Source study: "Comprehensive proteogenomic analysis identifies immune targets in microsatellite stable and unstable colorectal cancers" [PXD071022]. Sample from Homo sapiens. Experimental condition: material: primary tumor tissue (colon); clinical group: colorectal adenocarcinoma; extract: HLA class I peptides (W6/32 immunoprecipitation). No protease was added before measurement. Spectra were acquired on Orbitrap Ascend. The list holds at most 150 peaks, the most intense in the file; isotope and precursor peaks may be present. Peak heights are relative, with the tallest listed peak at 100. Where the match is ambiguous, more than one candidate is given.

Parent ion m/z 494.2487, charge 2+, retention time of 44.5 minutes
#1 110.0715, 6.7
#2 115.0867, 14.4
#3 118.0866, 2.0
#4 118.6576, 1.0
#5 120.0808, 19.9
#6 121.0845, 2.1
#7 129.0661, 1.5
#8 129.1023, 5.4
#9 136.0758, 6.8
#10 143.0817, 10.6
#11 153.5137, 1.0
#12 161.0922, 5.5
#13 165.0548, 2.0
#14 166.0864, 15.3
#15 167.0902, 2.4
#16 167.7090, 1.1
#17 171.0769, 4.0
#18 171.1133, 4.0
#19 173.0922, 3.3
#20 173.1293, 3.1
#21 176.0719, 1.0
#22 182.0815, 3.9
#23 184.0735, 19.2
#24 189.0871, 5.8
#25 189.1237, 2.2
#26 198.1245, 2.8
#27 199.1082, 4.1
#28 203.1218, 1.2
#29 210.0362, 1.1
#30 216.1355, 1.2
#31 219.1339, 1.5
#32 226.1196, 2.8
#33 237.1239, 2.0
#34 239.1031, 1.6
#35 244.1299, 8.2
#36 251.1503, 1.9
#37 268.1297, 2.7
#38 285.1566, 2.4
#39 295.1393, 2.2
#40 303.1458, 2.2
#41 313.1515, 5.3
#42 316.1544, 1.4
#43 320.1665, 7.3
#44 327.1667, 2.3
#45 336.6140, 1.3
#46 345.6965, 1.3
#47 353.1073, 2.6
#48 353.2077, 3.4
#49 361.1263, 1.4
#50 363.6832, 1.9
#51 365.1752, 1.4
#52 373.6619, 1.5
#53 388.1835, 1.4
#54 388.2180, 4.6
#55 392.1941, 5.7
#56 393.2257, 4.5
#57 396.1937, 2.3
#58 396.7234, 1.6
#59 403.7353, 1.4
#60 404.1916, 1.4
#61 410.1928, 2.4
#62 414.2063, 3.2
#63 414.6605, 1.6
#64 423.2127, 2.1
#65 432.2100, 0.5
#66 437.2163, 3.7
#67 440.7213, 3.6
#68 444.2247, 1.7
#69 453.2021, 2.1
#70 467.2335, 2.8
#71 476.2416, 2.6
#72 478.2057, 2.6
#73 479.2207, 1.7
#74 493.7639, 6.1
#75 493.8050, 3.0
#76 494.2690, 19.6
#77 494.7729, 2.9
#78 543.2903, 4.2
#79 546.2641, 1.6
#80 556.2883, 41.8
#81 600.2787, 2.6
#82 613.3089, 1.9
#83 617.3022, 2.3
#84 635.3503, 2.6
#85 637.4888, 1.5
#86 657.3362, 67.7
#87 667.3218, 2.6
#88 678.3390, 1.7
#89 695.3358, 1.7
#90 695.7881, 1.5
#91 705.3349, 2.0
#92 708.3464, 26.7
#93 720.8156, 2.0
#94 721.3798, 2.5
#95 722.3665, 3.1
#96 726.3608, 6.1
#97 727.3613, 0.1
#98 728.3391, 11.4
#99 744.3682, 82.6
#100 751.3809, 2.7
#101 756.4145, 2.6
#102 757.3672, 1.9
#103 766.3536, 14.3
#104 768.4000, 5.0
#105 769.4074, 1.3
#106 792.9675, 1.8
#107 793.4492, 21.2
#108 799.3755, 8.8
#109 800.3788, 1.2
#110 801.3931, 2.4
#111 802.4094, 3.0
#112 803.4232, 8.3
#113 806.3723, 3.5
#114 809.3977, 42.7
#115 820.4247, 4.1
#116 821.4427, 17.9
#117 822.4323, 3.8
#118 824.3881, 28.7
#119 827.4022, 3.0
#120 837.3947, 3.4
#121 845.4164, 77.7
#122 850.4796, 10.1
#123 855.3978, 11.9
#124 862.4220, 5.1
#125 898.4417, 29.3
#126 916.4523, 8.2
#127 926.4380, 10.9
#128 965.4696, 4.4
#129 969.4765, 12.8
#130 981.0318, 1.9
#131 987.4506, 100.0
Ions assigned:
- y1, 166.0864
- y2, 237.1239
- y3, 393.2257
- y4, 556.2883
- y5, 657.3362
- y6, 744.3682
- y7, 845.4164
- y7 2+, 423.2127
- y8, 916.4523
- b2, 143.0817
- b3, 244.1299
- b5, 432.2100
- b7, 751.3809
- y5-H2O 2+, 320.1665
- y6-H2O, 726.3608
- y6-H2O 2+, 363.6832
- y7-H2O, 827.4022
- y8-H2O, 898.4417
- b3-H2O, 226.1196
- b4-H2O, 313.1515
- a2, 115.0867
- a3, 216.1355
- TS-CO internal, 161.0922
- TS-H2O internal, 171.0769
- AT internal, 173.0922
- TS internal, 189.0871
- TSTY internal, 453.2021
- immonium F, 120.0808
- immonium Y, 136.0758
- immonium F M+1, 121.0845
- y1 M+1, 167.0902
- y6-H2O M+1, 727.3613
Interpretation: AATSTYRAF, probability 0.99
Mods: none
Theoretical neutral mass: 986.4821 Da
Mass error: +0.7 ppm
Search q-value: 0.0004
Source protein: Plakophilin-3 (PKP3, Q9Y446)
Species: Homo sapiens
Neutral mass: 986.483 Da
Residues the ladder does not order: none